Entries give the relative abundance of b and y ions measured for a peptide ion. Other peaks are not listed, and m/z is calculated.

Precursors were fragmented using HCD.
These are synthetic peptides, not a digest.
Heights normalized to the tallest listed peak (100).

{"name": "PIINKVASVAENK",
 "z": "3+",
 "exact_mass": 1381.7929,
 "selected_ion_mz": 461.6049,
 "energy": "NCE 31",
 "peak_list": {"131.081": [3.0, "y2 2+"],"147.113": [31.0, "y1"],"211.144": [46.0, "b2"],"261.156": [44.0, "y2"],"280.656": [3.0, "y5 2+"],"283.687": [2.0, "b5 2+"],"333.221": [14.0, "b6 2+"],"368.739": [5.0, "b7 2+"],"390.198": [13.0, "y3"],"438.271": [13.0, "b4"],"461.235": [63.0, "y4"],"473.272": [15.0, "y9 2+"],"497.308": [3.0, "b10 2+"],"530.293": [22.0, "y10 2+"],"560.304": [19.0, "y5"],"566.366": [22.0, "b5"],"586.835": [39.0, "y11 2+"],"643.377": [26.0, "y12 2+"],"647.336": [54.0, "y6"],"665.434": [3.0, "b6"],"718.373": [100.0, "y7"],"817.441": [36.0, "y8"],"945.536": [11.0, "y9"],"993.609": [2.0, "b10"],"1059.579": [8.0, "y10"]}}

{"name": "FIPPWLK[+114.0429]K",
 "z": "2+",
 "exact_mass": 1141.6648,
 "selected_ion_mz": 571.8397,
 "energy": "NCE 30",
 "peak_list": {"261.160": [4.0, "b2"],"389.251": [1.0, "y2"],"393.237": [10.0, "y5 2+"],"441.763": [100.0, "y6 2+"],"502.335": [1.0, "y3"],"688.414": [3.0, "y4"],"754.429": [1.0, "b6"],"785.467": [8.0, "y5"],"882.520": [19.0, "y6"]}}

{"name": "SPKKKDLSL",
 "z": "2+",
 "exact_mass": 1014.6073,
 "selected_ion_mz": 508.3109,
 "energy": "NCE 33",
 "peak_list": {"132.102": [24.0, "y1"],"185.092": [29.0, "b2"],"219.134": [63.0, "y2"],"313.187": [12.0, "b3"],"332.218": [4.0, "y3"],"342.706": [7.0, "b6 2+"],"399.248": [86.0, "b7 2+"],"416.269": [42.0, "y7 2+"],"441.282": [10.0, "b4"],"442.764": [100.0, "b8 2+"],"464.795": [89.0, "y8 2+"],"569.377": [7.0, "b5"],"575.340": [18.0, "y5"],"684.404": [14.0, "b6"],"703.435": [47.0, "y6"],"797.488": [33.0, "b7"],"831.530": [40.0, "y7"],"884.520": [9.0, "b8"],"928.583": [3.0, "y8"]}}

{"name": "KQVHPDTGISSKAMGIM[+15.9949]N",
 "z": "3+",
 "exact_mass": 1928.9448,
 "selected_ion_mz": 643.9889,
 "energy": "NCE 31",
 "peak_list": {"133.061": [100.0, "y1"],"257.161": [4.0, "b2"],"280.096": [68.0, "y2"],"353.188": [19.0, "b6 2+"],"356.229": [9.0, "b3"],"393.180": [9.0, "y3"],"403.711": [9.0, "b7 2+"],"432.222": [35.0, "b8 2+"],"450.202": [7.0, "y4"],"488.764": [29.0, "b9 2+"],"493.288": [76.0, "b4"],"532.280": [12.0, "b10 2+"],"575.796": [4.0, "b11 2+"],"581.242": [6.0, "y5"],"590.341": [8.0, "b5"],"639.844": [7.0, "b12 2+"],"652.279": [3.0, "y6"],"675.362": [27.0, "b13 2+"],"705.368": [12.0, "b6"],"719.339": [7.0, "y14 2+"],"740.882": [15.0, "b14 2+"],"769.393": [19.0, "b15 2+"],"780.374": [3.0, "y7"],"806.416": [7.0, "b7"],"825.935": [53.0, "b16 2+"],"863.437": [25.0, "b8"],"899.453": [31.0, "b17 2+"],"954.438": [30.0, "y9"],"976.521": [15.0, "b9"],"1063.553": [6.0, "b10"],"1124.544": [5.0, "y11"],"1150.585": [4.0, "b11"],"1225.592": [3.0, "y12"]}}

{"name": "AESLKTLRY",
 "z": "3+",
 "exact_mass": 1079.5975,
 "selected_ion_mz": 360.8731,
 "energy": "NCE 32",
 "peak_list": {"182.081": [10.0, "y1"],"201.087": [11.0, "b2"],"288.119": [2.0, "b3"],"338.182": [9.0, "y2"],"340.708": [14.0, "y5 2+"],"397.250": [3.0, "y6 2+"],"440.766": [8.0, "y7 2+"],"451.266": [26.0, "y3"],"505.287": [4.0, "y8 2+"],"552.314": [100.0, "y4"],"680.409": [71.0, "y5"],"793.493": [8.0, "y6"],"880.525": [4.0, "y7"]}}

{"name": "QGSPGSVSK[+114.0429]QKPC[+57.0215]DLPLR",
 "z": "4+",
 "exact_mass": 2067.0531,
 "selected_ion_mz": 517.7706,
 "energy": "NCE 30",
 "peak_list": {"175.119": [9.0, "y1"],"186.087": [3.0, "b2"],"193.132": [9.0, "y3 2+"],"273.119": [2.0, "b3"],"288.203": [4.0, "y2"],"385.256": [37.0, "y3"],"435.729": [20.0, "y7 2+"],"456.919": [8.0, "y10 3+"],"485.929": [34.0, "y11 3+"],"498.340": [15.0, "y4"],"499.776": [13.0, "y8 2+"],"514.226": [7.0, "b6"],"518.952": [10.0, "y12 3+"],"547.963": [5.0, "y13 3+"],"563.805": [13.0, "y9 2+"],"566.970": [13.0, "y14 3+"],"599.321": [95.0, "y15 3+"],"613.367": [7.0, "y5"],"628.332": [8.0, "y16 3+"],"684.874": [26.0, "y10 2+"],"728.390": [100.0, "y11 2+"],"773.397": [4.0, "y6"],"777.925": [13.0, "y12 2+"],"821.441": [12.0, "y13 2+"],"849.951": [13.0, "y14 2+"],"870.450": [36.0, "y7"],"898.478": [6.0, "y15 2+"],"998.545": [6.0, "y8"],"1126.604": [4.0, "y9"]}}

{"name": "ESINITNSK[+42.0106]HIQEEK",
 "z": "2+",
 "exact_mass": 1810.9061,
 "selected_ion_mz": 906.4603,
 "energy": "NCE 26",
 "peak_list": {"147.113": [5.0, "y1"],"276.155": [11.0, "y2"],"405.198": [7.0, "y3"],"444.209": [29.0, "b4"],"533.257": [23.0, "y4"],"557.293": [6.0, "b5"],"646.341": [11.0, "y5"],"741.881": [46.0, "y12 2+"],"783.400": [18.0, "y6"],"798.423": [22.0, "y13 2+"],"841.939": [8.0, "y14 2+"],"953.505": [10.0, "y7"],"1040.537": [9.0, "y8"],"1154.580": [26.0, "y9"],"1166.580": [7.0, "b10"],"1255.628": [100.0, "y10"],"1279.664": [25.0, "b11"],"1368.712": [12.0, "y11"],"1482.755": [9.0, "y12"],"1536.765": [8.0, "b13"]}}

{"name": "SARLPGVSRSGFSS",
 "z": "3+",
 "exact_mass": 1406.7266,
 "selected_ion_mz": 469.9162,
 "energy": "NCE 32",
 "peak_list": {"106.050": [58.0, "y1"],"159.076": [5.0, "b2"],"193.082": [28.0, "y2"],"263.161": [2.0, "b5 2+"],"291.672": [4.0, "b6 2+"],"315.178": [11.0, "b3"],"428.262": [12.0, "b4"],"462.772": [10.0, "b9 2+"],"490.743": [1.0, "y10 2+"],"506.288": [3.0, "b10 2+"],"534.799": [53.0, "b11 2+"],"582.336": [35.0, "b6"],"608.333": [100.0, "b12 2+"],"625.336": [3.0, "y12 2+"],"640.305": [4.0, "y6"],"651.849": [53.0, "b13 2+"],"660.855": [7.0, "y13 2+"],"681.404": [5.0, "b7"],"727.337": [26.0, "y7"],"826.405": [2.0, "y8"],"883.427": [4.0, "y9"],"1068.591": [2.0, "b11"]}}

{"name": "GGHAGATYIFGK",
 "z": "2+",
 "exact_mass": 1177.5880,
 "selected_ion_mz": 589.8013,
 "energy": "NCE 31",
 "peak_list": {"147.113": [18.0, "y1"],"204.134": [58.0, "y2"],"252.109": [100.0, "b3"],"323.146": [46.0, "b4"],"351.203": [77.0, "y3"],"358.162": [2.0, "b8 2+"],"380.168": [10.0, "b5"],"414.704": [1.0, "b9 2+"],"451.205": [13.0, "b6"],"464.287": [16.0, "y4"],"532.780": [54.0, "y10 2+"],"552.253": [10.0, "b7"],"561.291": [7.0, "y11 2+"],"627.350": [7.0, "y5"],"715.316": [30.0, "b8"],"728.398": [10.0, "y6"],"799.435": [9.0, "y7"],"828.400": [34.0, "b9"],"856.456": [72.0, "y8"],"927.493": [58.0, "y9"],"975.468": [13.0, "b10"],"1032.490": [4.0, "b11"]}}